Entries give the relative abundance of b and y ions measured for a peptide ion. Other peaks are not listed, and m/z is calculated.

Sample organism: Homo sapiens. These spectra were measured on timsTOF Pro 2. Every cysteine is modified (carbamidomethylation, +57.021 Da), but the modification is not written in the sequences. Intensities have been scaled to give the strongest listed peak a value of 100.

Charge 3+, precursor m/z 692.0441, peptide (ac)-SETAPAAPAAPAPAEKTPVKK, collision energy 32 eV
> 822.478 | 100 (y17++)
> 702.914 | 13 (y14++)
> 431.177 | 13 (b4)
> 738.433 | 11 (y15++)
> 908.520 | 9 (y19++)
> 857.996 | 8 (y18++)
> 1404.821 | 6 (y14)
> 499.306 | 6 (y9++)
> 583.351 | 6 (y11++)
> 360.140 | 6 (b3)
> 700.472 | 5 (y6)
> 450.779 | 5 (y8++)
> 654.388 | 4 (y13++)
> 259.092 | 4 (b2)
> 1165.694 | 4 (y11)
> 534.824 | 4 (y10++)
> 973.041 | 4 (y20++)
> 471.329 | 3 (y4)
> 773.951 | 3 (y16++)
> 1236.731 | 3 (y12)
> 599.267 | 3 (b6)
> 670.304 | 3 (b7)
> 572.377 | 2 (y5)
> 1068.641 | 2 (y10)
> 997.604 | 2 (y9)
> 528.230 | 2 (b5)
> 1475.858 | 2 (y15)
> 275.208 | 2 (y2)
> 618.869 | 1 (y12++)

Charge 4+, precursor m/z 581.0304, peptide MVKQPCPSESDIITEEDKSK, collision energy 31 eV
> 606.309 | 100 (y5)
> 789.381 | 85 (y14++)
> 836.400 | 85 (y7)
> 917.922 | 83 (y16++)
> 418.703 | 80 (y7++)
> 735.352 | 52 (y6)
> 869.396 | 51 (y15++)
> 744.353 | 50 (b6)
> 477.267 | 47 (y4)
> 981.952 | 37 (y17++)
> 475.245 | 36 (y8++)
> 231.116 | 30 (b2)
> 630.273 | 30 (b11++)
> 1177.595 | 29 (y10)
> 1393.669 | 29 (y12)
> 487.270 | 28 (b4)
> 529.244 | 28 (b9++)
> 584.323 | 25 (b5)
> 589.301 | 24 (y10++)
> 949.484 | 22 (y8)
> 1480.701 | 21 (y13)
> 372.680 | 19 (b6++)
> 1259.539 | 18 (b11)
> 743.357 | 15 (b13++)
> 362.240 | 10 (y3)
> 697.338 | 7 (y12++)
> 1144.513 | 3 (b10)

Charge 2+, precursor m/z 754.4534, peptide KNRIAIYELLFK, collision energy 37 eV
> 988.557 | 100 (b8)
> 294.181 | 70 (y2)
> 649.392 | 70 (y5)
> 1101.641 | 69 (b9)
> 1214.726 | 63 (b10)
> 399.246 | 62 (b3)
> 696.452 | 60 (b6)
> 859.515 | 58 (b7)
> 407.265 | 55 (y3)
> 812.455 | 38 (y6)
> 1109.661 | 33 (y9)
> 520.349 | 31 (y4)
> 583.367 | 27 (b5)
> 1361.794 | 13 (b11)

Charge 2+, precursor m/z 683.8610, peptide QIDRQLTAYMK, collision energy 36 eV
> 357.177 | 100 (b3)
> 855.468 | 98 (b7)
> 512.254 | 97 (y4)
> 1089.569 | 90 (b9)
> 278.153 | 87 (y2)
> 441.217 | 86 (y3)
> 613.301 | 85 (y5)
> 513.278 | 78 (b4)
> 854.444 | 77 (y7)
> 641.337 | 67 (b5)
> 926.505 | 59 (b8)
> 754.421 | 58 (b6)
> 1125.572 | 39 (y9)
> 1220.609 | 26 (b10)

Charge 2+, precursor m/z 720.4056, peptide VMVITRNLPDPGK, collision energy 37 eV
> 626.351 | 100 (y6)
> 1024.597 | 85 (b9)
> 330.185 | 81 (b3)
> 416.214 | 72 (y4)
> 1293.698 | 44 (b12)
> 1209.695 | 37 (y11)
> 927.544 | 34 (b8)
> 301.187 | 33 (y3)
> 1139.624 | 27 (b10)
> 1110.627 | 9 (y10)

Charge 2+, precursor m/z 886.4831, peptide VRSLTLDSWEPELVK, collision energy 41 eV
> 585.361 | 100 (y5)
> 359.265 | 92 (y3)
> 987.515 | 88 (y8)
> 785.452 | 84 (b7)
> 256.177 | 72 (b2)
> 1187.605 | 66 (b10)
> 1316.673 | 65 (y11)
> 1625.853 | 52 (b14)
> 1058.563 | 25 (b9)

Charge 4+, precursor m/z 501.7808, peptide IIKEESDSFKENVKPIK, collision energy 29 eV
> 825.423 | 100 (y14++)
> 357.250 | 64 (y3)
> 760.386 | 47 (b13++)
> 696.380 | 46 (y12++)
> 451.727 | 44 (b8++)
> 551.835 | 43 (y9++)
> 408.211 | 37 (b7++)
> 889.470 | 36 (y15++)
> 652.864 | 35 (y11++)
> 760.901 | 35 (y13++)
> 613.356 | 32 (b5)
> 478.300 | 32 (y8++)
> 595.351 | 31 (y10++)
> 485.345 | 30 (y4)
> 710.851 | 30 (b12++)
> 698.456 | 28 (y6)
> 902.447 | 27 (b8)
> 955.594 | 27 (y8)
> 815.415 | 27 (b7)
> 525.261 | 24 (b9++)
> 260.197 | 24 (y2)
> 827.499 | 23 (y7)
> 584.413 | 22 (y5)
> 484.313 | 11 (b4)
> 1391.753 | 8 (y12)
> 1306.652 | 7 (b11)
> 653.830 | 3 (b11++)

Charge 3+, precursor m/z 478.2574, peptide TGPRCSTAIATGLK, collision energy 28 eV
> 659.293 | 100 (b6)
> 637.848 | 75 (y12++)
> 1015.499 | 73 (b10)
> 260.197 | 65 (y2)
> 673.424 | 61 (y7)
> 418.266 | 59 (y4)
> 589.322 | 58 (y11++)
> 602.387 | 58 (y6)
> 666.359 | 53 (y13++)
> 412.230 | 52 (b4)
> 861.504 | 46 (y9)
> 831.378 | 41 (b8)
> 489.303 | 33 (y5)
> 760.341 | 20 (b7)
> 587.288 | 19 (b12++)
> 774.472 | 19 (y8)